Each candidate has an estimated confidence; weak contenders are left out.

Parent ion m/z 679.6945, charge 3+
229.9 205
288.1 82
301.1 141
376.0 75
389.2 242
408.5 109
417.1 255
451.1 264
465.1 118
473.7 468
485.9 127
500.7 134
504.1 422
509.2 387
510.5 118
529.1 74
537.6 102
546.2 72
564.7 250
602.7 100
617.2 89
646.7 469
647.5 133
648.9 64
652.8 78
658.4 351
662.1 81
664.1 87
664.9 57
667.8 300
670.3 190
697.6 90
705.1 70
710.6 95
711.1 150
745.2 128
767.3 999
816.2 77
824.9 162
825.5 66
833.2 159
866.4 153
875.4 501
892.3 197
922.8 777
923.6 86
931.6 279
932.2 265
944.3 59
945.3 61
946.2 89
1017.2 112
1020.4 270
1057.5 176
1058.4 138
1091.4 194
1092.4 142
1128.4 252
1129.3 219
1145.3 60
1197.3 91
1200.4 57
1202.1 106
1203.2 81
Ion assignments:
288.1,y2 +LR
389.2,y3 +T
504.1,y4 +D
617.2,y5 +L
745.2,y6 +Q
892.3,y7 +M[Oxidation]
1020.4,y8 +Q
510.5,y8^2
1091.4,y9 +A
546.2,y9^2
602.7,y10^2 +L
376.0,b1 +[TMTpro]-A
705.1,b5
833.2,b6 +Q
473.7,b7^2 +L
509.2,b8^2 +A
646.7,b10^2 +QM[Oxidation]
710.6,b11^2 +Q
767.3,b12^2 +L
824.9,b13^2 +D
875.4,b14^2 +T
932.2,b15^2 +L
866.4,b14-18^2
922.8,b15-18^2
1092.4,y9 isotope
Sequence: [TMTpro]-AASGNQLAQM[Oxidation]QLDTLR
Estimated probability: 99%
Modifications: a TMTpro tag on the N-terminus and oxidation on M10 | Formula: C78[13C]7H146N24[15N]2O29S | Monoisotopic mass: 2036.0645 Da | Cleavages seen: 12 of 15 | Observed mass: 2036.062 Da | Order not shown by the fragments: A2-N5

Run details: Sample species: Bacillus phage SPO1. Sample conditions: material: phage-infected cell lysate; extract: soluble protein after heat treatment (PISA); multiplexed conditions: buffer control, 3′3′-cGAMP 200 µM, 3′3′-cGG 200 µM; heat gradient 48–58 °C. Peptides were produced with trypsin as the protease. The measurements used Orbitrap Eclipse as the mass spectrometer and CID for fragmentation. Expect fragment mass errors of up to 0.5 m/z.